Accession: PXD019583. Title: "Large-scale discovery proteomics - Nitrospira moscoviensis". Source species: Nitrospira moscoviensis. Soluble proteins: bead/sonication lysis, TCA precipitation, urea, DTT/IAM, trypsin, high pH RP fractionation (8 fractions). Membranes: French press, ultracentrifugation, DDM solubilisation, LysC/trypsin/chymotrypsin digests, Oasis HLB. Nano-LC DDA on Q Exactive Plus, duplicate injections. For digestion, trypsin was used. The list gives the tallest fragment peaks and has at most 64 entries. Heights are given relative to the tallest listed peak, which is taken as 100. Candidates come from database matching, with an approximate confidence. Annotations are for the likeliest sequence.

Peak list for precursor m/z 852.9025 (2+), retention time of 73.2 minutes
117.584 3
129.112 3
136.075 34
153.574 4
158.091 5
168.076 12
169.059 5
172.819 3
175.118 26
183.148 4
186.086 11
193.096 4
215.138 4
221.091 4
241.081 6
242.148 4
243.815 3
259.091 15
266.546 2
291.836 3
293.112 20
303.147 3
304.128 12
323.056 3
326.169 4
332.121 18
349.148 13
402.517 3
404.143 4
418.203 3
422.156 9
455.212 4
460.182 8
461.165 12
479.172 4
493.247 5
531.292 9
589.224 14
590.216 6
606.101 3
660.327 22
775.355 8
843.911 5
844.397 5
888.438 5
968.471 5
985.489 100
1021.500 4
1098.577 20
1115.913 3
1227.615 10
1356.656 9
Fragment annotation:
* 175.118 = y1 +R
* 418.203 = y3 +QD
* 660.327 = y5 +EL
* 775.355 = y6 +D
* 888.438 = y7 +L
* 985.489 = y8 +P
* 493.247 = y8(2+)
* 1098.577 = y9 +L
* 1227.615 = y10 +E
* 1356.656 = y11 +E
* 186.086 = b2 +QG
* 349.148 = b3 +Y
* 968.471 = y8-NH3
* 168.076 = b2-H2O
* 169.059 = b2-NH3
* 332.121 = b3-NH3
* 460.182 = b4-H2O
* 461.165 = b4-NH3
* 589.224 = b5-H2O
* 158.091 = a2
* 844.397 = p-NH3(2+)
* 193.096 = internal GY-CO
* 221.091 = internal GY
* 241.081 = internal EE-H2O
* 242.148 = internal LQ
* 259.091 = internal EE
* 293.112 = internal YE
* 326.169 = internal PLD
* 404.143 = internal YEE-H2O
* 422.156 = internal YEE
* 455.212 = internal PLDE
* 479.172 = internal GYEE
* 129.112 = imm(R)
* 136.075 = imm(Y)
Interpretation: QGYEELPLDELQDR
ID confidence: almost certain
PTMs: none
Theoretical neutral mass: 1703.8002 Da
Precursor error: -5.7 ppm
Source protein: Uncharacterized protein (NITMOv2_3174, A0A0K2GF39)
Residues: 59-72
Measured neutral mass: 1703.790 Da
Order not fixed by the main ion series: Q1-G2, E10-L11, Q12-D13